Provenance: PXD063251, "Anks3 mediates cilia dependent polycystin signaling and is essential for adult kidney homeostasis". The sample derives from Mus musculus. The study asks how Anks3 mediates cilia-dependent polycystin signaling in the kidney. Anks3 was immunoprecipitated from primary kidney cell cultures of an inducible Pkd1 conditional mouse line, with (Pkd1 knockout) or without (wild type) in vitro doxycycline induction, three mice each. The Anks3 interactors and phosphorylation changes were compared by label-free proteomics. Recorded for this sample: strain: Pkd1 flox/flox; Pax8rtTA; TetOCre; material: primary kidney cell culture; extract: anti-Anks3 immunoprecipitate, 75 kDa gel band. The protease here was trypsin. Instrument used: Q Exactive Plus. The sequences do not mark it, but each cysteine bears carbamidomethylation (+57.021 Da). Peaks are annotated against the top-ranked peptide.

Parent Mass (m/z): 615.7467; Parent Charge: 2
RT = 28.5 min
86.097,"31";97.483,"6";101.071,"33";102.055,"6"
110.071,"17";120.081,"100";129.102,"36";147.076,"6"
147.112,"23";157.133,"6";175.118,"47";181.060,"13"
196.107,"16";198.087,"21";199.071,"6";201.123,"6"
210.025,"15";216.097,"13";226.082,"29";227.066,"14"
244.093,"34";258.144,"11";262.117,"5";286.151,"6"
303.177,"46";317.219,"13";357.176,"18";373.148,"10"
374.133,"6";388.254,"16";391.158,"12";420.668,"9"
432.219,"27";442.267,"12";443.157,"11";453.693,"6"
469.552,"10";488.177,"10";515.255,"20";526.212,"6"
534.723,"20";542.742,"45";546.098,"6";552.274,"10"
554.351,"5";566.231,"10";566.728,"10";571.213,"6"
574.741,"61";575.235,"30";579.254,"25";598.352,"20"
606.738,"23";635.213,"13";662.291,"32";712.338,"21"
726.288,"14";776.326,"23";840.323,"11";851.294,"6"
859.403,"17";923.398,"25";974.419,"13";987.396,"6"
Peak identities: y1 +R (175.118), y2 +Q (303.177), y3 +E (432.219), y4 +M[Oxidation] (579.254), y5 +M[Oxidation] (726.288), y6 +N (840.323), y6(2+) (420.668), y7 +F (987.396), b2 +QD (244.093), b3 +F (391.158), y2-NH3 (286.151), y4-CH4SO (515.255), y5-CH4SO (662.291), y7-CH4SO (923.398), b2-H2O (226.082), b2-NH3 (227.066), b3-H2O (373.148), b3-NH3 (374.133), b4-NH3 (488.177), b5-NH3 (635.213), a1 (101.071), a2 (216.097), p-H2O(2+) (606.738), FN internal (262.117), E immonium (102.055), F immonium (120.081)
Ranked matches:
1. QDFNM[Oxidation]M[Oxidation]EQR (confidence 0.99)
Modifications: oxidation on M5 and oxidation on M6
Calculated mass: 1229.4805 Da
Error: -1.3 ppm
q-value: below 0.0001
From protein: Gamma-adducin (Add3, Q9QYB5)
Position in protein: 47-55
Measured neutral mass: 1229.479 Da